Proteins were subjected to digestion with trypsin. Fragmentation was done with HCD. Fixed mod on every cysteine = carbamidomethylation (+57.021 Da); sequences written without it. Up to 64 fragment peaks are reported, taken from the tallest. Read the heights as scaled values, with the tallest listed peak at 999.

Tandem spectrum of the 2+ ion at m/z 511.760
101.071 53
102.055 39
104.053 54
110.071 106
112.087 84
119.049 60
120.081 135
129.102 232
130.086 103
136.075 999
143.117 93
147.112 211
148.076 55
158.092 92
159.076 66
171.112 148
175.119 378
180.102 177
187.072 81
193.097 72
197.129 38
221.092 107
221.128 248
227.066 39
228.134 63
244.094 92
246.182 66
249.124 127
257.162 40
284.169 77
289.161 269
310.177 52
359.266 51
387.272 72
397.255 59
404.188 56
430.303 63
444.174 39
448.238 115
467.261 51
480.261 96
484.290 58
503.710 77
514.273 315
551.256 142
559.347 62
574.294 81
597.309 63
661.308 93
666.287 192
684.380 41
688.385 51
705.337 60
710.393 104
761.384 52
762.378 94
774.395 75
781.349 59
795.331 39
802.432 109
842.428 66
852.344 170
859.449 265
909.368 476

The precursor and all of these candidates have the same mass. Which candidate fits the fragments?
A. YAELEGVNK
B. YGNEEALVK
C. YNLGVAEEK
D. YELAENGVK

B, namely YGNEEALVK. Matches (b and y ions) = 3 for A, 9 for B, 2 for C and 3 for D.

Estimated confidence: 0.99
Peaks accounted for: immonium E = 102.06, y1-H2O = 129.10, y1-NH3 = 130.09, immonium Y = 136.08, y1 = 147.11, a2 = 193.10, b2 = 221.09, y2 = 246.18, y3 = 359.27, y4 = 430.30, int NEEA = 444.17, y5 = 559.35, y6 = 688.39, y7 = 802.43, y8-NH3 = 842.43, y8 = 859.45